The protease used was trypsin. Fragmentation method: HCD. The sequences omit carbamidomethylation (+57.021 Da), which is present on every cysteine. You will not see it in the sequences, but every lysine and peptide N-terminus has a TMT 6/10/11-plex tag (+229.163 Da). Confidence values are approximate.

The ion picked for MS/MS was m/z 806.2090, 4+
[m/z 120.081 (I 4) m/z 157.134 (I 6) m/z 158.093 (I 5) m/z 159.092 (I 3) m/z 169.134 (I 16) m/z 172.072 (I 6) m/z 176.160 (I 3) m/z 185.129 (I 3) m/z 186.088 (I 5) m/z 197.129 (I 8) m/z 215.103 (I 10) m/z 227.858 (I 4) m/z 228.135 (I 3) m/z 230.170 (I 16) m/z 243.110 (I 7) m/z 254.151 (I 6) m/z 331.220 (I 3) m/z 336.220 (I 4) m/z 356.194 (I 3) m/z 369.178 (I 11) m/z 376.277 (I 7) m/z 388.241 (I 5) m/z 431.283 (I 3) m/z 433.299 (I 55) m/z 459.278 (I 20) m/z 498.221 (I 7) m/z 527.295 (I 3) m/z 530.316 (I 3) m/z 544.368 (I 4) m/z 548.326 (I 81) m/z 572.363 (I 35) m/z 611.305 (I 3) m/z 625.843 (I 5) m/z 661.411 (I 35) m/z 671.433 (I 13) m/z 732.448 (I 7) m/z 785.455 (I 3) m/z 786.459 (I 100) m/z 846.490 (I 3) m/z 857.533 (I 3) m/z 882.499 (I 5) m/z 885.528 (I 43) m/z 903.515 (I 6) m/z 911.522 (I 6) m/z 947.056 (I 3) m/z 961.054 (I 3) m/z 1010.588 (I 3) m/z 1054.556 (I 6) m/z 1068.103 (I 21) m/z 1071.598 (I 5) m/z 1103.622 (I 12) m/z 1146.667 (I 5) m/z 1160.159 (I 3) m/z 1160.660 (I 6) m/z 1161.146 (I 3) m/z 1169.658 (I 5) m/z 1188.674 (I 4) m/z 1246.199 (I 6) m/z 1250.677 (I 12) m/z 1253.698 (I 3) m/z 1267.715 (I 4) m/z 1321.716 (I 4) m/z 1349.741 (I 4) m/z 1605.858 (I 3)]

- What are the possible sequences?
  TGAIVDVPVGDELLGRVVDALGNAIDGK, 99%

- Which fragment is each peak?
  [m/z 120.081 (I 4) [n/a] m/z 157.134 (I 6) [internal AI-CO] m/z 158.093 (I 5) [internal NA-CO] m/z 159.092 (I 3) [n/a] m/z 169.134 (I 16) [internal VP-CO] m/z 172.072 (I 6) [internal GN] m/z 176.160 (I 3) [n/a] m/z 185.129 (I 3) [internal AI] m/z 186.088 (I 5) [internal NA] m/z 197.129 (I 8) [internal VP] m/z 215.103 (I 10) [internal VD] m/z 227.858 (I 4) [n/a] m/z 228.135 (I 3) [n/a] m/z 230.170 (I 16) [intact tag] m/z 243.110 (I 7) [internal GNA] m/z 254.151 (I 6) [internal PVG] m/z 331.220 (I 3) [b1] m/z 336.220 (I 4) [n/a] m/z 356.194 (I 3) [internal ALGN] m/z 369.178 (I 11) [internal PVGD] m/z 376.277 (I 7) [y1] m/z 388.241 (I 5) [b2] m/z 431.283 (I 3) [a3] m/z 433.299 (I 55) [y2] m/z 459.278 (I 20) [b3] m/z 498.221 (I 7) [internal PVGDE] m/z 527.295 (I 3) [n/a] m/z 530.316 (I 3) [y3-H2O] m/z 544.368 (I 4) [a4] m/z 548.326 (I 81) [y3] m/z 572.363 (I 35) [b4] m/z 611.305 (I 3) [internal PVGDEL] m/z 625.843 (I 5) [n/a] m/z 661.411 (I 35) [y4] m/z 671.433 (I 13) [b5] m/z 732.448 (I 7) [y5] m/z 785.455 (I 3) [n/a] m/z 786.459 (I 100) [b6] m/z 846.490 (I 3) [y6] m/z 857.533 (I 3) [a7] m/z 882.499 (I 5) [n/a] m/z 885.528 (I 43) [b7] m/z 903.515 (I 6) [y7] m/z 911.522 (I 6) [b16++] m/z 947.056 (I 3) [n/a] m/z 961.054 (I 3) [b17++] m/z 1010.588 (I 3) [b18++] m/z 1054.556 (I 6) [n/a] m/z 1068.103 (I 21) [b19++] m/z 1071.598 (I 5) [n/a] m/z 1103.622 (I 12) [b20++] m/z 1146.667 (I 5) [n/a] m/z 1160.159 (I 3) [b21++] m/z 1160.660 (I 6) [b21++ 13C] m/z 1161.146 (I 3) [n/a] m/z 1169.658 (I 5) [n/a] m/z 1188.674 (I 4) [b22++] m/z 1246.199 (I 6) [n/a] m/z 1250.677 (I 12) [n/a] m/z 1253.698 (I 3) [b11] m/z 1267.715 (I 4) [n/a] m/z 1321.716 (I 4) [n/a] m/z 1349.741 (I 4) [n/a] m/z 1605.858 (I 3) [n/a]]

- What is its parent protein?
  ATP synthase subunit alpha, mitochondrial (blw, P35381), residues 133 to 160.

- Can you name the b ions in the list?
  b1, b2, b3, b4, b5, b6, b7, b11, b16, b17, b18, b19, b20, b21 and b22.

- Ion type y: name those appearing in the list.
  y1, y2, y3, y4, y5, y6 and y7.

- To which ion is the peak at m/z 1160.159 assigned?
  The peak at m/z 1160.159 is the ion b21++, which here means the first 21 residues (TGAIVDVPVGDELLGRVVDAL), charge 2+.